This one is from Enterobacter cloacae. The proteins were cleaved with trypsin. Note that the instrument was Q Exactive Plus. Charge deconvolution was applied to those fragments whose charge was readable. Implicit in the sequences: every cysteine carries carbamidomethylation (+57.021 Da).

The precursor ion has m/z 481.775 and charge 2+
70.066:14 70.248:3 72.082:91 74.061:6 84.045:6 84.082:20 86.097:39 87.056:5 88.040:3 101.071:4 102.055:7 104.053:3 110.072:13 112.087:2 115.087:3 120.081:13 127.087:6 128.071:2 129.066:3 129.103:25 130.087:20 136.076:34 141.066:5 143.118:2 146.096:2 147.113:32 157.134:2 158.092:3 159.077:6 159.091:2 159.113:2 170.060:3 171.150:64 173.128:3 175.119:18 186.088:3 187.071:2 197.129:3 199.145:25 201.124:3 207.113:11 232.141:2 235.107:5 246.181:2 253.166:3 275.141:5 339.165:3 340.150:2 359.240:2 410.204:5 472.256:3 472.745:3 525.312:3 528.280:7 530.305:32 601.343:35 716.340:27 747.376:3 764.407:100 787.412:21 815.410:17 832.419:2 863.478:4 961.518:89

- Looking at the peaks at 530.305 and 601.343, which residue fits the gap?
  The spacing of 71.038 matches alanine (A), whose residue mass is 71.037.

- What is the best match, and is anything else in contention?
  VVYAGNALR, secure

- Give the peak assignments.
  72.082 = V immonium, 86.097 = L/I immonium, 87.056 = N immonium, 101.071 = int AG-CO, 112.087 = R-NH3 immonium, 129.066 = int AG, 136.076 = Y immonium, 158.092 = y1-NH3, 171.150 = a2, 175.119 = y1, 186.088 = int NA, 199.145 = b2, 207.113 = int YA-CO, 235.107 = int YA, 359.240 = y3, 472.256 = b5-H2O, 530.305 = y5, 601.343 = y6, 747.376 = y7-NH3, 764.407 = y7, 863.478 = y8